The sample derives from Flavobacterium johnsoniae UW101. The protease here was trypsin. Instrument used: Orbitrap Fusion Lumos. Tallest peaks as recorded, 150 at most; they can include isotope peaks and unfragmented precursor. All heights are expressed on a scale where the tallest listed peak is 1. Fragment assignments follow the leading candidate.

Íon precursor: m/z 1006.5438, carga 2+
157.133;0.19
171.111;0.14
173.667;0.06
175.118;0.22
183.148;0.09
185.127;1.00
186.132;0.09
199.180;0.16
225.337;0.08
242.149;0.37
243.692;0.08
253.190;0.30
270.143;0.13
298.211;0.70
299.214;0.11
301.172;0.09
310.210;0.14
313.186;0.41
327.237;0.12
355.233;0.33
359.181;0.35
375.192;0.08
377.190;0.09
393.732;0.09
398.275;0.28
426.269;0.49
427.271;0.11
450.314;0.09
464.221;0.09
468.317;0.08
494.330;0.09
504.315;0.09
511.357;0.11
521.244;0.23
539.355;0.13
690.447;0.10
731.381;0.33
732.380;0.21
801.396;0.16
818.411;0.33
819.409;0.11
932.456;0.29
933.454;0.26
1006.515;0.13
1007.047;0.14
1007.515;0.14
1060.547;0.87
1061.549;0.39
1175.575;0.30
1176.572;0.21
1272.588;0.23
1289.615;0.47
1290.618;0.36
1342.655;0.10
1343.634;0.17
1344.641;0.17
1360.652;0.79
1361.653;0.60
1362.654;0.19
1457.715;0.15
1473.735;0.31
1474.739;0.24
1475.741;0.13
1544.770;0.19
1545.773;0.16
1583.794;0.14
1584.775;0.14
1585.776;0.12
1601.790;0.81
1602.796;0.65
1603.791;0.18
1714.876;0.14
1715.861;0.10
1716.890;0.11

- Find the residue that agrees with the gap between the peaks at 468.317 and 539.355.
  A residue mass of 71.037, that of alanine (A), matches the observed gap of 71.038.

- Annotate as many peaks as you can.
  y1+ at 175.118 | y2+ at 377.190 | y3+ at 464.221 | y4+ at 521.244 | y6+ at 731.381 | y7+ at 818.411 | y8+ at 932.456 | y9+ at 1060.547 | y10+ at 1175.575 | y11+ at 1289.615 | y12+ at 1360.652 | y13+ at 1473.735 | y14+ at 1544.770 | y15+ at 1601.790 | y15++ at 801.396 | y16+ at 1714.876 | b2+ at 185.127 | b3+ at 298.211 | b5+ at 468.317 | b6+ at 539.355 | y2-H2O+ at 359.181 | y11-NH3+ at 1272.588 | y12-NH3+ at 1343.634 | y15-H2O+ at 1583.794 | y15-NH3+ at 1584.775 | a2+ at 157.133 | a6+ at 511.357 | internal-IG at 171.111 | internal-IGA at 242.149 | internal-GALA at 313.186 | internal-ALIG at 355.233 | b2+ 13C at 186.132 | b3+ 13C at 299.214 | y6+ 13C at 732.380 | y7+ 13C at 819.409 | y8+ 13C at 933.454 | y9+ 13C at 1061.549 | y10+ 13C at 1176.572 | y11+ 13C at 1290.618 | y12-NH3+ 13C at 1344.641 | y12+ 13C at 1361.653 | y12+ 13C2 at 1362.654 | y13+ 13C at 1474.739 | y13+ 13C2 at 1475.741 | y14+ 13C at 1545.773 | y15-NH3+ 13C at 1585.776 | y15+ 13C at 1602.796 | y15+ 13C2 at 1603.791

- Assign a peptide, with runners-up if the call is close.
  {"IALIGALANDKNSPLGSW(ox)R": "90%"}

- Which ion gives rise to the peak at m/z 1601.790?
  For m/z 1601.790, the assignment is y15+: the last 15 residues (GALANDKNSPLGSWR), charge 1+.

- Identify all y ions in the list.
  y1, y2, y3, y4, y6, y7, y8, y9, y10, y11, y12, y13, y14, y15 and y16.